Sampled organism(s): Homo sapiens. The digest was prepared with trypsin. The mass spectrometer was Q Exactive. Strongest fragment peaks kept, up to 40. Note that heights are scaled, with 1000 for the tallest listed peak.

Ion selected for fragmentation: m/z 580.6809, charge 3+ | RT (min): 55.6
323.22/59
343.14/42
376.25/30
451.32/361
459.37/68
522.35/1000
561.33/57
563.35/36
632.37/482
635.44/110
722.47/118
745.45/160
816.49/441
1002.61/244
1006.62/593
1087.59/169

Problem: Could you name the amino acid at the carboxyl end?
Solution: Lysine, K.

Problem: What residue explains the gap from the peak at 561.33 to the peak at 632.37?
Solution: It works out to 71.04, which fits alanine (A) (residue mass 71.04).

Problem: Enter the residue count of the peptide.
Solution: Residues: 12.

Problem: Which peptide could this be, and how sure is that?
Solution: [+304.2071]-AQGAIAMASIAK[+304.2071] (confidence 99%)

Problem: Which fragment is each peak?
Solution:
ion	m/z
y_2	522.35
b_4	632.37
b_6	816.49
y_1	451.32
b_9-H2O	1087.59
b_5	745.45
y_4	722.47
y_3	635.44
b_3	561.33
b_1	376.25